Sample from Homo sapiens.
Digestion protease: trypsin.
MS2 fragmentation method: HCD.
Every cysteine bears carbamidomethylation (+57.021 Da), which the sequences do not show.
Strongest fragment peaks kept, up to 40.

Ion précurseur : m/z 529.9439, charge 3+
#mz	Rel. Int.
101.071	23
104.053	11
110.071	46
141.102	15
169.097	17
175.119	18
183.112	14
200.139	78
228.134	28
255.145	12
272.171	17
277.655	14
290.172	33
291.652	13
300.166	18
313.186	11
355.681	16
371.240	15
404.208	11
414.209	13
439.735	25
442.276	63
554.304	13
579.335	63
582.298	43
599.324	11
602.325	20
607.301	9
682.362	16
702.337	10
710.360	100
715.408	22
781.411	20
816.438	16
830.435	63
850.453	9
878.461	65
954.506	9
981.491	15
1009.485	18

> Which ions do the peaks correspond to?
710.360 -> b7, 442.276 -> y4, 579.335 -> y5, 110.071 -> imm H, 582.298 -> b6, 290.172 -> y5(2+), 101.071 -> imm Q, 781.411 -> y7, 1009.485 -> b10, 175.119 -> y1, 272.171 -> y2, 169.097 -> int(AP), 682.362 -> a7, 355.681 -> b7(2+), 981.491 -> a10, 371.240 -> y3, 141.102 -> int(AP-28), 554.304 -> a6, 291.652 -> b6(2+), 414.209 -> b4, 255.145 -> y2-17, 404.208 -> b8(2+), 104.053 -> imm M, 607.301 -> int(PAMHAV)

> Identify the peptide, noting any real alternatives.
ADRAPAQPAMHAVPR
Conf.: near certain
Other contenders: none found

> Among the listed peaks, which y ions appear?
y1, y2, y3, y4, y5 and y7.